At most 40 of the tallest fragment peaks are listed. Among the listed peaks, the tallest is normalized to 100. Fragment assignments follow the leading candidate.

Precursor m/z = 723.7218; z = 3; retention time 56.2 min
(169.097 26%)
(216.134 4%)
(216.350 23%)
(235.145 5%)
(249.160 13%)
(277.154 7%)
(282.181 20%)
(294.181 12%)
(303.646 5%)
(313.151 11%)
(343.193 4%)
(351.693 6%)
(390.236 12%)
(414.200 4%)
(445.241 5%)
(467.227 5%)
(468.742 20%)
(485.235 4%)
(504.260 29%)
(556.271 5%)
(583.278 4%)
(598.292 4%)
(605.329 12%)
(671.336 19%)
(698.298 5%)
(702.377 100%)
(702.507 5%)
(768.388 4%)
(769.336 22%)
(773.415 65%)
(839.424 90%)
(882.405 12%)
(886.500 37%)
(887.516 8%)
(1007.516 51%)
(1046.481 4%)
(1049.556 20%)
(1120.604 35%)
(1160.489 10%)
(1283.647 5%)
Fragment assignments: 390.236 y4 | 605.329 y6 | 702.377 y7 | 351.693 y7²⁺ | 773.415 y8 | 886.500 y9 | 1049.556 y10 | 671.336 b7 | 768.388 b8 | 839.424 b9 | 468.742 b10²⁺ | 1007.516 b11 | 504.260 b11²⁺ | 1120.604 b12 | 169.097 internal-PA | 249.160 internal-LY-CO | 277.154 internal-LY | 282.181 internal-PAL | 313.151 internal-PSQ | 414.200 internal-PSQT | 445.241 internal-PALY | 485.235 internal-PSQTA | 556.271 internal-PSQTAA
Call: AGIEKGDPAPALYLAPSQTAAK
Estimated confidence: near certain
Theoretical neutral mass: 2168.1477 Da | Precursor error: -1.9 ppm | Intensity explained: 81% | Bond coverage: 11 of 21 | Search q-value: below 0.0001 | Species: Streptococcus mutans | Measured neutral mass: 2168.144 Da | Order taken from the database: A1-D7, S17-Q18, T19-K22

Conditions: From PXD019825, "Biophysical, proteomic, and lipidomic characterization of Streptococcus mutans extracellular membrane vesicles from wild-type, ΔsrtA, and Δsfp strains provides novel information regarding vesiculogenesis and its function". Species: Streptococcus mutans serotype C. Sample conditions: material: cytoplasmic membrane; medium: Terleckyj defined medium; genotype: sfp deletion. For digestion, trypsin was used. Source instrument: Q Exactive HF.